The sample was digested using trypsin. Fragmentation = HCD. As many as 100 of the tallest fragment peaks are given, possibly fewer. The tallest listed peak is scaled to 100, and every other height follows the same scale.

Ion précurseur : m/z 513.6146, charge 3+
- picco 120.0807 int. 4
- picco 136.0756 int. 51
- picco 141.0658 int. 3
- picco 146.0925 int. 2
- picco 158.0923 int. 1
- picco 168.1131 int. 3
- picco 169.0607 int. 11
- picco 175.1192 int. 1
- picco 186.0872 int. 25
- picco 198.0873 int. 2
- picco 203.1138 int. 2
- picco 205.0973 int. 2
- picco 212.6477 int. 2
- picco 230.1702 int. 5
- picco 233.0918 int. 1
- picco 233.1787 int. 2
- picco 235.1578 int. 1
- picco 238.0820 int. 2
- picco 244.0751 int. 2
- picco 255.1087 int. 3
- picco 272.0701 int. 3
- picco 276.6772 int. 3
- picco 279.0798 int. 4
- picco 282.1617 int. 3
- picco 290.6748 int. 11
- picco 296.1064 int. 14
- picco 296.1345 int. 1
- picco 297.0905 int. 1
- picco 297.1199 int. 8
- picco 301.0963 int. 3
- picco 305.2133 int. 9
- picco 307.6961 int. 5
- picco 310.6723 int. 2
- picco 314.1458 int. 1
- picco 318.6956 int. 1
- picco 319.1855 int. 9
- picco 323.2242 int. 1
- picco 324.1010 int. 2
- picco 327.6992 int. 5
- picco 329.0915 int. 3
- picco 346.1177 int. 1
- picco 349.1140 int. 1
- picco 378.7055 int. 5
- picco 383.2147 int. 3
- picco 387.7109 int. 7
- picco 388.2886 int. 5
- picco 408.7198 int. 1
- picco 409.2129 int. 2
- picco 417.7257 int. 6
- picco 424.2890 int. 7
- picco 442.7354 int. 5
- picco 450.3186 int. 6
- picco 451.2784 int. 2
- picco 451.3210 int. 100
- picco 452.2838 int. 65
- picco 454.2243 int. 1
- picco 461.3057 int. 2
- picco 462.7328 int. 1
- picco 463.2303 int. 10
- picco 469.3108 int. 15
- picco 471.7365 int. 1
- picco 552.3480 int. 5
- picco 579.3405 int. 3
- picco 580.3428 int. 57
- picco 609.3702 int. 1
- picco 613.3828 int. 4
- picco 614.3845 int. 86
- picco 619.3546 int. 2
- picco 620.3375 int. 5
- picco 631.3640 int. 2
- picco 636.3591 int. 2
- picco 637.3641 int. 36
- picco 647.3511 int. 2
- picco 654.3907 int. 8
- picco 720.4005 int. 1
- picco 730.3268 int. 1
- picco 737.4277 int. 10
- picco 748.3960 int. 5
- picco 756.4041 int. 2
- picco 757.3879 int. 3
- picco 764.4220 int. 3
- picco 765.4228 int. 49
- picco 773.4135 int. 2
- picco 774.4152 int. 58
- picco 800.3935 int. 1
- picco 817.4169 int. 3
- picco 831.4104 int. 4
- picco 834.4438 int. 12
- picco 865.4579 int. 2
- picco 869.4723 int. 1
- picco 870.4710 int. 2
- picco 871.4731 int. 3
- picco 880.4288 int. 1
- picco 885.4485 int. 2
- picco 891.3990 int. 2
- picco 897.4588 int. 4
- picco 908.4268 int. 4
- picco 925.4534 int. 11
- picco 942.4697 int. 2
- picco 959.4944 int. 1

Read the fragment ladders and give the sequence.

A precursor at m/z 513.6146 with charge 3+ means a neutral mass of 1537.822 Da.

y series, C-terminal residue first, counted from water plus a proton (19.018):
y1 451.3210: +432.3032 = K(+304.21)
y2 614.3845: +163.0635 = Y
y3 774.4152: +160.0307 = C(+57.02)
y5 959.4944: +185.0792 = tentatively A + N, or G + Q, order unknown
Remaining mass between the last y ion and MH+: 579.33 = tentatively F + Q, after taking off the terminal +304.21, order unknown

b ions, from the N-terminus, starting at a proton (1.007):
b1 452.2838: +451.2765 = F with the terminal +304.21
b2 580.3428: +128.0590 = Q
b3 637.3641: +57.0213 = G
b4 765.4228: +128.0587 = Q
b5 925.4534: +160.0306 = C(+57.02)
End of the b ladder to MH+ - H2O: 595.37 = tentatively K(+304.21) + Y, order unknown

It matches [TMTpro]-FQGQC[Carbamidomethyl]YK[TMTpro], which is 1537.821 Da by calculation.

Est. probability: 99%
Assignments: 120.0807 (imm. F) | 136.0756 (imm. Y) | 158.0923 (internal QG-CO) | 186.0872 (internal QG) | 296.1064 (internal C[Carbamidomethyl]Y-CO) | 305.2133 (tag ion) | 307.6961 (y2^2+) | 314.1458 (internal QGQ) | 324.1010 (internal C[Carbamidomethyl]Y) | 346.1177 (internal GQC[Carbamidomethyl]) | 387.7109 (y3^2+) | 424.2890 (a1) | 451.3210 (y1) | 452.2838 (b1) | 471.7365 (y5-NH3^2+) | 552.3480 (a2) | 580.3428 (b2) | 609.3702 (a3) | 614.3845 (y2) | 619.3546 (b3-H2O) | 620.3375 (b3-NH3) | 637.3641 (b3) | 737.4277 (a4) | 748.3960 (b4-NH3) | 756.4041 (y3-H2O) | 757.3879 (y3-NH3) | 765.4228 (b4) | 774.4152 (y3) | 885.4485 (y4-NH3) | 897.4588 (a5) | 908.4268 (b5-NH3) | 925.4534 (b5) | 942.4697 (y5-NH3) | 959.4944 (y5)